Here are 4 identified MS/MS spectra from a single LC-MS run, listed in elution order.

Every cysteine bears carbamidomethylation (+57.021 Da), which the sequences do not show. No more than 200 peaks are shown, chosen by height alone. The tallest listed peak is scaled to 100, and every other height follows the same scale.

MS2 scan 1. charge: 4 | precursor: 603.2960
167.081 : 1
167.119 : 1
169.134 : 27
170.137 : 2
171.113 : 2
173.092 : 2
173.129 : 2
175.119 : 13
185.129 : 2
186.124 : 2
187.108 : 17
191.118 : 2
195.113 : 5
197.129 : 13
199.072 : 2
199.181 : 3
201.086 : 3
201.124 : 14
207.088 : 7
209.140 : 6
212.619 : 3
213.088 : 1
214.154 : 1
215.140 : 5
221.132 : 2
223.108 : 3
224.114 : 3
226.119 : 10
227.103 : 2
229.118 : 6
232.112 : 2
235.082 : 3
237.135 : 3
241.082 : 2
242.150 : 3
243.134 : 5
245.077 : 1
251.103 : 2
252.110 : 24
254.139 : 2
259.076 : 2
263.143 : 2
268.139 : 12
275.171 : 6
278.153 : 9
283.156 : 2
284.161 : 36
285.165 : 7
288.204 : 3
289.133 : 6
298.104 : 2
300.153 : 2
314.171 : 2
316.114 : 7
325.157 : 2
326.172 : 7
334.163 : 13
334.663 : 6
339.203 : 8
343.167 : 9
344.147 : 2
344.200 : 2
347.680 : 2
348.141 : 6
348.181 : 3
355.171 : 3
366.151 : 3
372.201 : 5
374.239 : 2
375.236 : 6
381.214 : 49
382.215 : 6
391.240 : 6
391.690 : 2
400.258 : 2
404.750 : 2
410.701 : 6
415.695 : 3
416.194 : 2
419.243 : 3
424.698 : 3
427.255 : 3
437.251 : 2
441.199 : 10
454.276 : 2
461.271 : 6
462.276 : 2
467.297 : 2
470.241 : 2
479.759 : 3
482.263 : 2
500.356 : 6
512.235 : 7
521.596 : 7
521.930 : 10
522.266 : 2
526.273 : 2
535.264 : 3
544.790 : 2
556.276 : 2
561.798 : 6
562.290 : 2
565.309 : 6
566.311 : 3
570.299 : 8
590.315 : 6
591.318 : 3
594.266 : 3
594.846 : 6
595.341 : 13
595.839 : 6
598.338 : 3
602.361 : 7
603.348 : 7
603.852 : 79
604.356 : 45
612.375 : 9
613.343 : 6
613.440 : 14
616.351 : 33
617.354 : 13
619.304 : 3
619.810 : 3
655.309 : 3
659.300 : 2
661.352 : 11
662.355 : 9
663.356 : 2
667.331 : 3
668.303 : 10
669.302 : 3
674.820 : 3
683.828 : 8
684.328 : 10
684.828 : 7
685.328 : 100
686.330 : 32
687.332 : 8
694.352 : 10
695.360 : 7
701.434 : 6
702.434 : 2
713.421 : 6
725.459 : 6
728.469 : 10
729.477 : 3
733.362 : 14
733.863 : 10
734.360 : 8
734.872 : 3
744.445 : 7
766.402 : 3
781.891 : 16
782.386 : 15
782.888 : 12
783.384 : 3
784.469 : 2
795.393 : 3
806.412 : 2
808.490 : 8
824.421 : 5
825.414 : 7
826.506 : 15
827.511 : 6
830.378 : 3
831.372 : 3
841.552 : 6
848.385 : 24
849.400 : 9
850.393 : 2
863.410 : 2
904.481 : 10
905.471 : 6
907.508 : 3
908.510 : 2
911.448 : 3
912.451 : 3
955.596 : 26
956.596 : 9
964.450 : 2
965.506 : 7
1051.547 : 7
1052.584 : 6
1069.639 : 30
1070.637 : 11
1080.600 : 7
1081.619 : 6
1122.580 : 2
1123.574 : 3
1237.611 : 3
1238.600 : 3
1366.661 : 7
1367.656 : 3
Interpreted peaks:
268.139	b2-NH3
278.153	y2
298.104	int EDA-H2O
316.114	int EDA
326.172	int PVE
334.163	b6-H2O^2
334.663	b6-H2O^2 M+1
339.203	int PQL
343.167	b6^2
344.147	int VED
344.200	a3
355.171	b3-NH3
372.201	b3
391.240	y3
415.695	b7-H2O^2
416.194	b7-H2O^2 M+1
424.698	b7^2
441.199	int PVED
467.297	int KPQL
470.241	int PQLM
512.235	int PVEDA
521.596	y13^3
521.930	y13^3 M+1
522.266	y13^3 M+2
526.273	y8^2
561.798	y9^2
570.299	b5
616.351	y5
617.354	y5 M+1
619.304	y10^2
619.810	y10^2 M+1
668.303	b6-NH3
669.302	b6-NH3 M+1
674.820	y11-H2O^2
683.828	y11^2
684.328	y11^2 M+1
684.828	y11^2 M+2
685.328	b6
686.330	b6 M+1
687.332	b6 M+2
733.362	y12^2
733.863	y12^2 M+1
734.360	y12^2 M+2
744.445	y6
781.891	y13^2
782.386	y13^2 M+1
782.888	y13^2 M+2
783.384	y13^2 M+3
830.378	b7-H2O
831.372	b7-NH3
848.385	b7
863.410	y14^2
904.481	y7
1051.547	y8
1122.580	y9
1123.574	y9 M+1
1237.611	y10
1366.661	y11
1367.656	y11 M+1
Hits:
- QRSPTDYPVEDAFCKPQLMK [99%]

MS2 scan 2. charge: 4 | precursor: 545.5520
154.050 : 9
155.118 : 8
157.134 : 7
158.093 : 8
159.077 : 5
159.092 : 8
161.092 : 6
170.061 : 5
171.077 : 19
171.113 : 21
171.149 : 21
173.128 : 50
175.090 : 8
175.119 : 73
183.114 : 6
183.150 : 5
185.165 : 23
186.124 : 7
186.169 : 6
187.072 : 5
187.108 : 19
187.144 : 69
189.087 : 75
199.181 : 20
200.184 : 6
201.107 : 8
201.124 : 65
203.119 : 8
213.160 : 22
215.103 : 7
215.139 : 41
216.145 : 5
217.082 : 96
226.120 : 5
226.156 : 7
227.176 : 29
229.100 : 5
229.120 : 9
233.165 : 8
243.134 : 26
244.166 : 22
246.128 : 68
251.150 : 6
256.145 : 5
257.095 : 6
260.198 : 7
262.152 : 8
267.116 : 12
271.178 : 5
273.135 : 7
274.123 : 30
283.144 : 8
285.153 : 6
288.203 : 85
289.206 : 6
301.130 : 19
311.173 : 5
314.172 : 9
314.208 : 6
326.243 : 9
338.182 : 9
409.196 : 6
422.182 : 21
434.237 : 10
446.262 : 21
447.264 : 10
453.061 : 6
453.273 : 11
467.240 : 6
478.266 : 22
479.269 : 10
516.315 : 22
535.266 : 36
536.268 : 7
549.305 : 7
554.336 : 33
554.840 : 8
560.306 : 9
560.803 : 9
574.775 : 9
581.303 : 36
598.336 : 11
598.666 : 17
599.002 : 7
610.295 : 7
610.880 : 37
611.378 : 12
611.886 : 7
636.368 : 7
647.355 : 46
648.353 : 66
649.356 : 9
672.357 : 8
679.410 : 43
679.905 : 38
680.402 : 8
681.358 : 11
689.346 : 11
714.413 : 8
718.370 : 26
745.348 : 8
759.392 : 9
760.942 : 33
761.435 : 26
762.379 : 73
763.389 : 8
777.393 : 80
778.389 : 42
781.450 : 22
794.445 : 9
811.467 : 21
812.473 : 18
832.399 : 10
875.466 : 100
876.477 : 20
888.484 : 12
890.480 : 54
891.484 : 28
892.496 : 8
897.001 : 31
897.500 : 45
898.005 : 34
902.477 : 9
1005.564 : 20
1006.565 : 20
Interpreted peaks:
158.093	y1-NH3
175.119	y1
246.128	a2
271.178	y2-NH3
274.123	b2
288.203	y2
289.206	y2 M+1
453.273	y12^3
554.336	y10^2
554.840	y10^2 M+1
598.336	y16^3
598.666	y16^3 M+1
599.002	y16^3 M+2
610.880	y11^2
611.378	y11^2 M+1
611.886	y11^2 M+2
679.410	y12^2
760.942	y13^2
781.450	y7
811.467	y14^2
888.484	y16-NH3^2
897.001	y16^2
897.500	y16^2 M+1
898.005	y16^2 M+2
Hits:
- ICLGNTYHLGLRPGPELIR [99%]

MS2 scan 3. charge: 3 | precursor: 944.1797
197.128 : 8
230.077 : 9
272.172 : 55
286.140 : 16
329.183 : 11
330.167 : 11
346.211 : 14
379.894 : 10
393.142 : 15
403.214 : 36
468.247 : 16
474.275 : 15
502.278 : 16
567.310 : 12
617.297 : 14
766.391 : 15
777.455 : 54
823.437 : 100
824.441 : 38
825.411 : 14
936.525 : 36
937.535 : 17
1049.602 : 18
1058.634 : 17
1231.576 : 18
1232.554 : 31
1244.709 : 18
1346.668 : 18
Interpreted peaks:
272.172	y2
330.167	int TID
403.214	y3
468.247	int PVPSS
502.278	y4
617.297	y5
777.455	b8
1058.634	b11
1231.576	y10
Hits:
- IPVPSSPVPIATIDLVQQQTEDVMPR [90%]

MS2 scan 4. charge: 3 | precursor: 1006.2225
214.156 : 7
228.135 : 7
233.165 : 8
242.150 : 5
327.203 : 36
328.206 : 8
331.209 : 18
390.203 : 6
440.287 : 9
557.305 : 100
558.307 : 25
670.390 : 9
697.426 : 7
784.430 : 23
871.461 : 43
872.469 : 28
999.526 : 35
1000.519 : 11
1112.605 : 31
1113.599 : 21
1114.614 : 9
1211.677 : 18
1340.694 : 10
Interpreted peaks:
214.156	int QI-CO
228.135	int VQ
242.150	int QI
327.203	b3
328.206	b3 M+1
331.209	y3
390.203	int EIF
440.287	b4
557.305	y5
558.307	y5 M+1
670.390	y6
697.426	b7
784.430	y7
871.461	y8
872.469	y8 M+1
999.526	y9
1112.605	y10
1113.599	y10 M+1
1211.677	y11
Hits:
- VVQISGLSATFAEIFLEVLQSNLPEGVR [90%]

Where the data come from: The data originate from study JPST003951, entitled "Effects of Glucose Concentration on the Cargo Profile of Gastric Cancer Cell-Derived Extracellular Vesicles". The analysed material came from Mus musculus. Recorded for this sample: strain: GAN-KP gastric cancer cells; material: extracellular vesicles from conditioned medium. The peptides come from proteins digested with trypsin. The mass spectrometer used for acquisition was Q Exactive.